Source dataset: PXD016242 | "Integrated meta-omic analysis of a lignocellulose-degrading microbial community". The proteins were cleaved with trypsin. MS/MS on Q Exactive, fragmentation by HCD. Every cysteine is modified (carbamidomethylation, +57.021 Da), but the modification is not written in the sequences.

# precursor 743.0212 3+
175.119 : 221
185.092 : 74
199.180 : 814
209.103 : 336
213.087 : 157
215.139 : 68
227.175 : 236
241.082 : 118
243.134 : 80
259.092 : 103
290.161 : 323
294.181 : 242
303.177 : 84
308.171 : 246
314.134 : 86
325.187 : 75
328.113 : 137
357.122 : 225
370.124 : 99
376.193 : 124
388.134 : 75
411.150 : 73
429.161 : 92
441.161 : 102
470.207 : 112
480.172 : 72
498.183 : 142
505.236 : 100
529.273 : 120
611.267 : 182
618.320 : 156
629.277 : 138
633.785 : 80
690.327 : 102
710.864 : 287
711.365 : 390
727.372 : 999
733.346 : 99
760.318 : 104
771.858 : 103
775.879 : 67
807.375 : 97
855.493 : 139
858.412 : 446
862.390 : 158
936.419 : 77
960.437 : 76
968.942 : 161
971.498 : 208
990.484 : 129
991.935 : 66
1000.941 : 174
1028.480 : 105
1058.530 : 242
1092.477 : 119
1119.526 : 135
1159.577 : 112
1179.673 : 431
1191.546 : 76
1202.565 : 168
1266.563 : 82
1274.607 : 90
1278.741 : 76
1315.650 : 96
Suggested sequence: LIEEEAYLM(+15.99)EKEDIESNR (very high, 99%)
Modified residues: oxidation on M9
Precursor mass error: +2.5 ppm
Backbone bonds with an ion: 14 of 17
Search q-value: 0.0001
Protein's organism: Acetivibrio thermocellus
Annotated peaks: y1 at 175.119 | y3 at 376.193 | y4 at 505.236 | y5 at 618.320 | y6 at 733.346 | y7 at 862.390 | y8 at 990.484 | y9 at 1119.526 | y10 at 1266.563 | y10^2 at 633.785 | y11^2 at 690.327 | y12^2 at 771.858 | y13^2 at 807.375 | y15^2 at 936.419 | y16^2 at 1000.941 | b2 at 227.175 | y10-64 at 1202.565 | y11-64 at 1315.650 | y16-64^2 at 968.942 | y16-18^2 at 991.935 | a2 at 199.180 | internal-EEE-18 at 370.124 | internal-EEE at 388.134